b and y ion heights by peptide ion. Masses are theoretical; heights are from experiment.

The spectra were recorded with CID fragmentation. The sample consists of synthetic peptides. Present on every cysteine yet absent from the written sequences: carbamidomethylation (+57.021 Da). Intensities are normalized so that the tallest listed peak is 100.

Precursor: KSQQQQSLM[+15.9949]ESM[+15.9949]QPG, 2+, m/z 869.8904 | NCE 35
301.1506; 2.00 <y3>
344.1928; 1.00 <b3>
448.1860; 2.00 <y4>
472.2514; 3.00 <b4>
535.2181; 3.00 <y5>
600.3100; 6.00 <b5>
646.3010; 3.00 <b11^2>
664.2607; 4.00 <y6>
719.8187; 10.00 <b12^2>
728.3686; 35.01 <b6>
783.8480; 100.00 <b13^2>
811.2961; 13.00 <y7>
815.4006; 7.00 <b7>
832.3743; 12.00 <b14^2>
924.3801; 4.00 <y8>
928.4847; 22.00 <b8>
1011.4122; 10.00 <y9>
1075.5200; 16.00 <b9>
1139.4707; 4.00 <y10>
1204.5626; 16.00 <b10>
1267.5293; 3.00 <y11>
1291.5947; 8.00 <b11>
1395.5879; 2.00 <y12>
1438.6301; 11.00 <b12>
1566.6887; 12.00 <b13>

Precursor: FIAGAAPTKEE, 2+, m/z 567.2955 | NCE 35
261.1598; 23.00 <b2>
277.1030; 3.00 <y2>
332.1969; 11.00 <b3>
389.2183; 4.00 <b4>
405.1980; 5.00 <y3>
437.2193; 8.00 <y9^2>
460.2554; 26.00 <b5>
493.7689; 14.00 <b10^2>
506.2457; 3.00 <y4>
531.2925; 66.02 <b6>
603.2985; 100.00 <y5>
628.3453; 2.00 <b7>
674.3356; 49.00 <y6>
729.3930; 4.00 <b8>
745.3727; 9.00 <y7>
802.3941; 31.01 <y8>
857.4880; 12.00 <b9>
873.4312; 81.98 <y9>
986.5306; 20.00 <b10>

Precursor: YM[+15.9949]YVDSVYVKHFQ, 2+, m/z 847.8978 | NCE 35
294.1448; 7.69 <y2>
311.1060; 11.54 <b2>
411.2189; 5.77 <y6^2>
431.2037; 15.38 <y3>
474.1693; 11.54 <b3>
559.2987; 21.15 <y4>
561.7825; 3.85 <y9^2>
573.2377; 7.69 <b4>
611.3168; 3.85 <y10^2>
632.7996; 1.92 <b10^2>
658.3671; 19.23 <y5>
688.2647; 15.38 <b5>
692.8484; 32.69 <y11^2>
701.3290; 5.77 <b11^2>
766.3661; 19.23 <y12^2>
774.8632; 7.69 <b12^2>
775.2967; 100.00 <b6>
821.4304; 42.31 <y6>
874.3651; 1.92 <b7>
920.4988; 7.69 <y7>
1007.5309; 21.15 <y8>
1037.4285; 3.85 <b8>
1122.5579; 17.31 <y9>
1136.4968; 3.85 <b9>
1221.6262; 5.77 <y10>
1384.6896; 15.38 <y11>

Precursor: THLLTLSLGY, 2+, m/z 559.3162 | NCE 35
182.0812; 37.99 <y1>
239.1139; 87.99 <b2>
352.1867; 35.01 <y3>
439.2187; 54.98 <y4>
440.2686; 17.00 <b8^2>
465.2820; 29.00 <b4>
468.7793; 60.99 <b9^2>
552.3028; 14.00 <y5>
566.3297; 7.00 <b5>
653.3505; 24.00 <y6>
679.4138; 66.99 <b6>
766.4457; 49.00 <b7>
879.5298; 99.02 <b8>
936.5513; 100.00 <b9>

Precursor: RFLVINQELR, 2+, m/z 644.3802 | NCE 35
288.2030; 64.01 <y2>
304.1768; 2.00 <b2>
372.2318; 3.00 <b6^2>
417.2609; 4.00 <b3>
436.2610; 1.00 <b7^2>
500.7823; 3.00 <b8^2>
516.3293; 13.00 <b4>
545.3042; 2.00 <y4>
629.4133; 18.99 <b5>
659.3471; 7.00 <y5>
743.4563; 8.00 <b6>
772.4312; 11.00 <y6>
871.5148; 20.00 <b7>
984.5837; 21.00 <y8>
1000.5574; 100.00 <b8>
1113.6415; 18.99 <b9>
1131.6521; 29.00 <y9>